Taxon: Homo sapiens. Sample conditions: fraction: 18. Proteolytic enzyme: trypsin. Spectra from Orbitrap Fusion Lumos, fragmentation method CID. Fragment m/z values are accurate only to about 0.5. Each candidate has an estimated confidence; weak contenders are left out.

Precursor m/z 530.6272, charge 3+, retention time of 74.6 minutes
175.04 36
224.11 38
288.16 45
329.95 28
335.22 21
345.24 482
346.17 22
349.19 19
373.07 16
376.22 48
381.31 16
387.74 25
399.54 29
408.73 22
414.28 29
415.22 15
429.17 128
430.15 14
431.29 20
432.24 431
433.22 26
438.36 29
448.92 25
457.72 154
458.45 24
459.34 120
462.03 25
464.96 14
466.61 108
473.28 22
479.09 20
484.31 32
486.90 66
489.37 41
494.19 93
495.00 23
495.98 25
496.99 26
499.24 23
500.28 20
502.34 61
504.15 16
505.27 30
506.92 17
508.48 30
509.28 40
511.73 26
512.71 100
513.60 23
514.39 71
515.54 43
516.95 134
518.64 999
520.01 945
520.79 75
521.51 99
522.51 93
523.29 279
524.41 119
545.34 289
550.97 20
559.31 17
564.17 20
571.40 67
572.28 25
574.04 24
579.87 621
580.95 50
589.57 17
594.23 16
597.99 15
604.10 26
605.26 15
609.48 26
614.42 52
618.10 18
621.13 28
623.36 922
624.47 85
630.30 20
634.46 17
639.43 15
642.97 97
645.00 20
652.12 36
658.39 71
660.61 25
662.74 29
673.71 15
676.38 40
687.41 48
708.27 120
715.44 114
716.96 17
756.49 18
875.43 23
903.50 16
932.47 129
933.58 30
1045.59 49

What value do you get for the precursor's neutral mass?
The m/z less the proton mass (1.00728), all multiplied by 3, is 1588.860 Da.

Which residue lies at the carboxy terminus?
Residue: arginine (R).

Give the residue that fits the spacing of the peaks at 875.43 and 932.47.
The match is glycine (G): gap 57.04, residue mass 57.02.

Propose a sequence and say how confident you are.
(+229.16)-AQEESTGLLSGLR (99%)

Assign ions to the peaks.
175.04 (y1), 288.16 (y2), 345.24 (y3), 408.73 (y8^2+), 414.28 (y4-H2O), 429.17 (b2 or b6-H2O^2+), 432.24 (y4), 433.22 (y4 isotope), 457.72 (b7-H2O^2+), 466.61 (b7^2+), 516.95 (y10^2+), 523.29 (b8^2+), 545.34 (y5), 579.87 (b9^2+), 623.36 (b10^2+), 642.97 (b11-H2O^2+), 658.39 (y6), 687.41 (b4), 708.27 (b12^2+), 715.44 (y7), 875.43 (b6), 903.50 (y9), 932.47 (b7), 933.58 (b7 isotope), 1045.59 (b8)

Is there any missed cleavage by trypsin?
It has none.